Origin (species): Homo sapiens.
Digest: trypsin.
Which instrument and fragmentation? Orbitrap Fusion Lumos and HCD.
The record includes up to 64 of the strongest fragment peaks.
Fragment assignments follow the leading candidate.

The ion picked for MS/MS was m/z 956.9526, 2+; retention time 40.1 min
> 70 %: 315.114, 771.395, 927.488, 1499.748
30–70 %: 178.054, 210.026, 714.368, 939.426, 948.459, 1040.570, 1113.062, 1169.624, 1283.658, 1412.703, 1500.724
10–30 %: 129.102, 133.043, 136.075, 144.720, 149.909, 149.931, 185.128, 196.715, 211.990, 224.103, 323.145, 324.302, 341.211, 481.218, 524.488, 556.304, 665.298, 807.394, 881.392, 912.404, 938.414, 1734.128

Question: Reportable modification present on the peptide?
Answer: Yes, namely carbamidomethylation on C3 and a heavy SILAC label on K18.

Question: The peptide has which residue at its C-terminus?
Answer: That is lysine (K).

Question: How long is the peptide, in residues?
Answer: Residue count: 18.

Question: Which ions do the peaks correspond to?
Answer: 341.211 is y(2) | 556.304 is y(4) | 714.368 is y(6) | 771.395 is y(7) | 927.488 is y(9) | 1040.570 is y(10) | 1169.624 is y(11) | 1283.658 is y(12) | 1412.703 is y(13) | 1499.748 is y(14) | 315.114 is b(3) | 948.459 is prec-NH3²⁺ | 133.043 is immonium C(cam)

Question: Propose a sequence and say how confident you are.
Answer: GPC[+57.0215]VSENELGVGGTSQWK[+8.0142]
Confidence in the match: 99%
Lower-ranked matches: -